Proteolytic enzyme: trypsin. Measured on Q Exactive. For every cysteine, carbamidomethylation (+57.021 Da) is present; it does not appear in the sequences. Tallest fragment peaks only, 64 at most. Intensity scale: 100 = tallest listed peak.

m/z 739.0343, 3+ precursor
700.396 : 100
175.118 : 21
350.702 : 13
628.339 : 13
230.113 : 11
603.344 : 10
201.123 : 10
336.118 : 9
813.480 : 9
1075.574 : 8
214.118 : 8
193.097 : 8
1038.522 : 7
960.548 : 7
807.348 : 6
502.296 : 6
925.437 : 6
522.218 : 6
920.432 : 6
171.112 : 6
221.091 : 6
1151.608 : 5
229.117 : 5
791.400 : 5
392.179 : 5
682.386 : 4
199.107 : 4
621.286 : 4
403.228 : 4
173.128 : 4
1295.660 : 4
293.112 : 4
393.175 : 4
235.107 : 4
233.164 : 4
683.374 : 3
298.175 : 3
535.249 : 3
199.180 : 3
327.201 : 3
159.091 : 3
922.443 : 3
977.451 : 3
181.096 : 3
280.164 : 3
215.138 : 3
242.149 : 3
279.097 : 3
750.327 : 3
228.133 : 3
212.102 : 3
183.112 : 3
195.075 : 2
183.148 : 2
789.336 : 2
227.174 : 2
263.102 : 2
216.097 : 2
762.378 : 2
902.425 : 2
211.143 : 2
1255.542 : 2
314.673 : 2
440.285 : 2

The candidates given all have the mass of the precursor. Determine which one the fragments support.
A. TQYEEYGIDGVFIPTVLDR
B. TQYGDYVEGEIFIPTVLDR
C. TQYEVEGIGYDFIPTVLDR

Result: C, TQYEVEGIGYDFIPTVLDR. A count of matched b and y ions gives 12 for A, 11 for B and 19 for C.

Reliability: firm
Annotation: 175.118 y1 +R, 403.228 y3 +LD, 502.296 y4 +V, 603.344 y5 +T, 700.396 y6 +P, 350.702 y6 2+, 813.480 y7 +I, 960.548 y8 +F, 1075.574 y9 +D, 1295.660 y11 +GY, 230.113 b2 +TQ, 393.175 b3 +Y, 522.218 b4 +E, 621.286 b5 +V, 750.327 b6 +E, 807.348 b7 +G, 920.432 b8 +I, 977.451 b9 +G, 1255.542 b11 +YD, 682.386 y6-H2O, 683.374 y6-NH3, 212.102 b2-H2O, 789.336 b7-H2O, 902.425 b8-H2O, 171.112 int. GI, 173.128 int. TV-CO, 181.096 int. PT-H2O, 183.112 int. TV-H2O, 183.148 int. IP-CO, 193.097 int. GY-CO, 199.107 int. PT, 201.123 int. TV, 211.143 int. IP, 221.091 int. GY, 228.133 int. GIG, 229.117 int. EV, 235.107 int. DF-CO, 263.102 int. DF, 279.097 int. YD, 280.164 int. PTV-H2O, 293.112 int. YE, 298.175 int. PTV, 336.118 int. GYD, 392.179 int. YEV
Probably mixed in: AAALLLYNLWSDK/2 at m/z 739.41, with 214.118 b3, 327.201 b4, 440.285 b5, 535.249 y4, 762.378 y6, 925.437 y7, 1038.522 y8, 1151.608 y9